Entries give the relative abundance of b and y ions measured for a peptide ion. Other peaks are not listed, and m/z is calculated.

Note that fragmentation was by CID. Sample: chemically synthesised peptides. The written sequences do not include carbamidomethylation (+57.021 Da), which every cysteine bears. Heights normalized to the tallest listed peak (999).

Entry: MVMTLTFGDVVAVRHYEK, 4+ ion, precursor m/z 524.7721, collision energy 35
147.113	2	y1
192.764	11	y4+++
220.113	10	y3++
231.116	88	b2
244.798	135	y5+++
276.155	27	y2
277.821	42	y6+++
301.500	28	y7+++
334.522	62	y8+++
362.157	51	b3
416.227	109	y6++
424.895	210	y11+++
439.219	100	y3
463.204	140	b4
473.917	595	y12+++
501.280	419	y8++
507.600	999	y13+++
545.295	49	y14+++
553.290	28	b15+++
576.278	133	y4
576.288	133	b5
578.977	83	y15+++
608.328	323	y10++
622.657	663	y16+++
636.838	884	y11++
650.659	140	b17+++
655.680	106	y17+++
677.336	126	b6
710.373	464	y12++
732.379	61	y5
760.896	115	y13++
760.902	115	b14++
817.438	99	y14++
824.404	9	b7
829.431	46	b15++
831.447	13	y6
867.962	20	y15++
881.426	44	b8
902.484	32	y7
910.963	3	b16++
975.484	1	b17++
996.453	16	b9
1001.553	4	y8
1095.521	6	b10

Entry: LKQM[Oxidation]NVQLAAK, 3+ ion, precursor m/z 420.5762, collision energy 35
147.113	33	y1
201.639	13	y4++
218.150	44	y2
242.186	103	b2
259.144	26	b4++
265.668	31	y5++
289.187	160	y3
315.203	77	y6++
316.165	61	b5++
365.699	369	b6++
370.245	22	b3
372.224	41	y7++
402.271	515	y4
429.729	48	b7++
445.742	42	y8++
486.271	44	b8++
509.771	152	y9++
517.280	42	b4
521.789	21	b9++
530.330	999	y5
557.308	19	b10++
573.819	209	y10++
629.398	53	y6
631.323	87	b5
730.392	35	b6
743.441	25	y7
858.450	9	b7
971.534	1	b8
1042.571	1	b9

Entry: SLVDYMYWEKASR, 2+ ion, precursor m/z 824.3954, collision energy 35
262.151	78	y2
300.192	20	b3
333.188	105	y3
415.219	78	b4
461.283	332	y4
470.238	35	y7++
535.758	66	y8++
578.282	128	b5
590.326	304	y5
617.290	673	y9++
658.305	54	b10++
674.803	544	y10++
709.323	131	b6
724.337	735	y11++
737.340	14	b12++
776.405	670	y6
780.879	161	y12++
872.386	105	b7
939.468	999	y7
1058.465	38	b8
1070.509	630	y8
1187.508	55	b9
1233.572	338	y9
1315.603	28	b10
1348.599	376	y10
1386.640	80	b11
1447.667	85	y11
1473.672	39	b12

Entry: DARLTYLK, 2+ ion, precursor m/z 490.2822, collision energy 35
147.113	41	y1
187.071	3	b2
260.197	31	y2
279.156	1	b5++
343.172	10	b3
360.687	8	b6++
397.250	14	y6++
417.229	4	b7++
423.260	25	y3
432.769	999	y7++
456.257	8	b4
524.308	13	y4
557.304	31	b5
637.392	18	y5
720.367	166	b6
793.493	4	y6
833.452	346	b7

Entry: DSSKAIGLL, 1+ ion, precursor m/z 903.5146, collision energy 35
290.098	3	b3
302.207	2	y3
415.292	5	y4
418.193	60	b4
486.329	21	y5
489.230	173	b5
602.314	500	b6
614.424	53	y6
659.336	156	b7
701.456	60	y7
772.420	999	b8
788.488	161	y8

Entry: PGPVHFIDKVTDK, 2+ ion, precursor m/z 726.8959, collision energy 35
252.134	29	b3
262.140	73	y2
318.169	26	b6++
351.203	130	b4
353.193	48	y6++
363.187	151	y3
432.224	41	b8++
462.256	153	y4
483.269	64	y8++
488.262	586	b5
496.272	80	b9++
545.806	87	b10++
551.798	201	y9++
590.351	539	y5
596.330	119	b11++
601.332	13	y10++
635.330	249	b6
649.859	478	y11++
653.843	999	b12++
678.370	557	y12++
705.378	408	y6
748.414	135	b7
818.462	207	y7
863.441	680	b8
965.530	491	y8
991.536	96	b9
1090.604	134	b10
1102.589	392	y9
1191.652	101	b11
1201.658	17	y10
1298.710	19	y11
1306.679	154	b12
1355.732	11	y12

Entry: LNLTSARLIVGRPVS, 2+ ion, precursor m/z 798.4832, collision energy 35
228.134	17	b2
302.171	52	y3
341.218	25	b3
364.227	5	y7++
435.264	7	b8++
442.266	55	b4
458.272	26	y4
515.294	152	y5
529.298	22	b5
534.338	48	y10++
541.340	21	b10++
577.854	36	y11++
600.335	24	b6
614.362	200	y6
628.378	90	y12++
647.901	999	b12++
684.920	43	y13++
696.428	156	b13++
727.446	232	y7
741.941	61	y14++
745.962	679	b14++
756.436	152	b7
840.530	200	y8
869.520	58	b8
982.604	180	b9
996.631	11	y9
1067.668	12	y10
1081.673	246	b10
1138.694	152	b11
1154.700	7	y11
1255.748	7	y12
1294.795	25	b12
1368.832	2	y13
1391.848	6	b13
1482.875	1	y14
1490.917	1	b14

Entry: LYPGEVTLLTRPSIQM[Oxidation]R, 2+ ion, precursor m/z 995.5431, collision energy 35
322.154	24	y2
374.207	13	b3
450.213	32	y3
559.311	15	y9++
560.271	22	b5
563.297	20	y4
615.853	66	y10++
650.329	12	y5
659.340	66	b6
666.377	163	y11++
714.398	21	b13++
715.911	449	y12++
747.382	561	y6
760.388	67	b7
770.940	28	b14++
780.432	29	y13++
808.943	29	y14++
834.970	14	b15++
857.469	550	y15++
873.472	160	b8
903.483	87	y7
939.001	63	y16++
986.556	999	b9
1004.531	9	y8
1087.603	76	b10
1117.615	41	y9
1230.699	30	y10
1243.704	652	b11
1331.746	13	y11
1340.757	27	b12
1427.789	58	b13
1540.873	127	b14
1559.857	19	y13
1616.879	7	y14
1668.932	45	b15
1713.932	5	y15
1815.967	115	b16

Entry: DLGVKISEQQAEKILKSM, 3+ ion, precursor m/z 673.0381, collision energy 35
183.096	1	y3++
229.118	111	b2
237.090	153	y2
257.155	7	b5++
286.140	193	b3
296.180	3	y5++
357.213	95	b7++
360.228	61	y6++
365.185	131	y3
385.208	117	b4
424.749	25	y7++
460.268	57	y8++
478.269	94	y4
485.764	46	b9++
513.303	39	b5
524.297	48	y9++
549.793	90	b10++
585.312	133	b11++
588.326	99	y10++
591.353	172	y5
626.387	150	b6
649.833	36	b12++
652.848	49	y11++
696.364	235	y12++
713.419	169	b7
713.880	169	b13++
719.448	119	y6
752.906	221	y13++
770.422	462	b14++
816.953	713	y14++
826.965	736	b15++
842.462	151	b8
848.491	141	y7
866.487	78	y15++
891.012	999	b16++
894.998	542	y16++
919.528	180	y8
934.528	206	b17++
951.540	9	y17++
970.520	100	b9
1047.587	35	y9
1098.579	56	b10
1169.616	39	b11
1175.645	7	y10
1298.659	113	b12
1304.688	3	y11
1391.720	5	y12
1426.754	19	b13
1504.804	4	y13
1539.838	7	b14
1652.922	7	b15

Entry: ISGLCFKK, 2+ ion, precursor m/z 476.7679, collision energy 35
147.113	53	y1
201.123	211	b2
258.145	78	b3
275.208	32	y2
291.657	8	y4++
371.229	38	b4
376.710	379	y6++
420.226	999	y7++
422.276	73	y3
531.260	45	b5
582.307	301	y4
678.328	71	b6
695.391	78	y5
752.412	974	y6
806.423	162	b7
839.444	639	y7